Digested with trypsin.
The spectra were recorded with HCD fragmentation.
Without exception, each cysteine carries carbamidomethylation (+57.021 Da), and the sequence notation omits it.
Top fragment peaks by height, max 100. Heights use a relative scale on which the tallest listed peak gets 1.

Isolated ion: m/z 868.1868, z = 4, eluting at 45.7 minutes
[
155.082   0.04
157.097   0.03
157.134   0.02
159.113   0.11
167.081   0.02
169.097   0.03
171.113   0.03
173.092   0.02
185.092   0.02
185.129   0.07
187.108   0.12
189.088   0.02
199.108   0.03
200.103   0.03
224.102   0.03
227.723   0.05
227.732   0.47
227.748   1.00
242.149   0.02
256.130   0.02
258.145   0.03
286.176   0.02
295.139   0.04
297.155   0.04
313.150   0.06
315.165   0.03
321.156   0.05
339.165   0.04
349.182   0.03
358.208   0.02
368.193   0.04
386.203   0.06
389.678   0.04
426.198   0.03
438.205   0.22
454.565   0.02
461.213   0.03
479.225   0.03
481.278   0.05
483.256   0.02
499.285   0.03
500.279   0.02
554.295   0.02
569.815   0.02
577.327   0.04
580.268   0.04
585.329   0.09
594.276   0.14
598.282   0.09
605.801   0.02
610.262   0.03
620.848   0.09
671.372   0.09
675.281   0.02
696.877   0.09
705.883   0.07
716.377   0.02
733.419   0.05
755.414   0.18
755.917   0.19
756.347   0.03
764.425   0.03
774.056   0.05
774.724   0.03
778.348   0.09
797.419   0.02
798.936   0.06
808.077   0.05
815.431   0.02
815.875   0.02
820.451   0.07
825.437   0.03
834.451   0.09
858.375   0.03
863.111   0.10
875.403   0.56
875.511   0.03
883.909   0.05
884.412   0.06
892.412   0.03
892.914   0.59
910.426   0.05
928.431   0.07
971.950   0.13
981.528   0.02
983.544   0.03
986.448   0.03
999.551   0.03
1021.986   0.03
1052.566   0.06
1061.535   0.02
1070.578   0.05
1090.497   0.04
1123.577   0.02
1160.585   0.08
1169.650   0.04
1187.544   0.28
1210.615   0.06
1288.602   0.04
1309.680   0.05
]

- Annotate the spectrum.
  y3 349.182, y5 610.262, y7 778.348, y7²⁺ 389.678, y8 875.403, y8²⁺ 438.205, y10 1090.497, y11 1187.544, y11²⁺ 594.276, y12 1288.602, y16²⁺ 815.875, y18²⁺ 892.914, y19²⁺ 928.431, y20²⁺ 971.950, b2 187.108, b3 258.145, b4 315.165, b5 386.203, b6 499.285, b9 815.431, b11 999.551, b12 1070.578, b13 1169.650, y8-NH3 858.375, y9-NH3 986.448, y18-H2O²⁺ 883.909, y18-NH3²⁺ 884.412, b2-H2O 169.097, b4-H2O 297.155, b5-H2O 368.193, b6-H2O 481.278, b9-H2O 797.419, b11-H2O 981.528, b12-H2O 1052.566, a2 159.113, a5 358.208, internal PG 155.082, internal PS-CO 157.097, internal PS-H2O 167.081, internal VA 171.113, internal AT 173.092, internal PS 185.092, internal TS 189.088, internal TP 199.108, internal AGA 200.103, internal GAL 242.149, internal SAP 256.130, internal PSQ-H2O 295.139, internal PSQ 313.150, internal PGPS 339.165, internal PGPSS 426.198

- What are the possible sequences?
  SVAGALSQTLAAVATSVSAPGPSSATPSQPPATCSSR 99%
Further peaks fit a co-eluting peptide: LATPTYGDLNHLVSATMSGVTTSLR (3+), giving b2 185.129, b3 286.176, y5 577.327, y7 733.419, y8 820.451, y11 1123.577, y12 1210.615, y13 1309.680